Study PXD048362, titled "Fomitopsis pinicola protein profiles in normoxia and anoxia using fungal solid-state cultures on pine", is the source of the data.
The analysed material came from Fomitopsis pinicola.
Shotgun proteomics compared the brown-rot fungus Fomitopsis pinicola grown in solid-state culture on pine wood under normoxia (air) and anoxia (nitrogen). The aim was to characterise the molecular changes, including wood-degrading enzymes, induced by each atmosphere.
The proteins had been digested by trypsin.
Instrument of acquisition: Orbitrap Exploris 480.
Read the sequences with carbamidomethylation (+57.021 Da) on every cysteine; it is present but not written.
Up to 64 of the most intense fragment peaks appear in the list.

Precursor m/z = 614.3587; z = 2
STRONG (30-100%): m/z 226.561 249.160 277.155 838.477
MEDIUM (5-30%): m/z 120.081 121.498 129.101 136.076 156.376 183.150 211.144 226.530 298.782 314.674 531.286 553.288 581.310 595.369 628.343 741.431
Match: IYIPLPGVEAR
Confidence: very strong, 99%
Mods: none
Molecular formula: C58H94N14O15
Theoretical neutral mass: 1226.7023 Da
Explained intensity: 62%
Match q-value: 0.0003
Neutral mass: 1226.703 Da
Residues whose order the peaks leave open: I1-Y2, G7-R11
Interpreted peaks:
m/z 136.076: Imm-Y
m/z 183.150: internal IP-CO
m/z 211.144: internal IP
m/z 249.160: a2
m/z 277.155: b2
m/z 314.674: y6++
m/z 531.286: y5
m/z 628.343: y6
m/z 741.431: y7
m/z 838.477: y8